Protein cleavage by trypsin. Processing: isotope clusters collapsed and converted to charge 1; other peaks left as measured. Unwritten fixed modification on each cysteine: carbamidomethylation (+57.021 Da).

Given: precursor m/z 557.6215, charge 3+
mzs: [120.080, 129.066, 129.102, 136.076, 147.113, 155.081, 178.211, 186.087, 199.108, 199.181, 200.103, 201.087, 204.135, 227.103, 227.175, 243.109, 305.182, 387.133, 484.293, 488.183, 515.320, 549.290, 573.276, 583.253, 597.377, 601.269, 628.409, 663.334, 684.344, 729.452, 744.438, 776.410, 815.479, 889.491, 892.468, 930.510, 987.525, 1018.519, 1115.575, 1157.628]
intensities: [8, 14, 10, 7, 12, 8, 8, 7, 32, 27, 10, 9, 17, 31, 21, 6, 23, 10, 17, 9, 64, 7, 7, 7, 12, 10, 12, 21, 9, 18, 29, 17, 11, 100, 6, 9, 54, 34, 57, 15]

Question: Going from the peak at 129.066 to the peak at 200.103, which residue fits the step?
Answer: The interval measures 71.037 and matches alanine (A), residue mass 71.037.

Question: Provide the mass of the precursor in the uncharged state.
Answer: 1669.843 Da, from (m/z − 1.00728) × 3.

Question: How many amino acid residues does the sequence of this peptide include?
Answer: It contains 17 residues.

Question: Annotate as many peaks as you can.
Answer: y1 +K at 147.113, y4 +SHI at 484.293, y5 +L at 597.377, y6 +F at 744.438, y7 +A at 815.479, y8 +N[Deamidated] at 930.510, y9 +G at 987.525, y11 +GL at 1157.628, b2 +GA at 129.066, b3 +A at 200.103, b8 at 684.344, y1-H2O at 129.102, y13-NH3^2 at 663.334, internal-GQG at 243.109, imm. F at 120.080

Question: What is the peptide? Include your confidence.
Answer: {"GAAEGQGLGN[Deamidated]AFLSHIK": 0.99}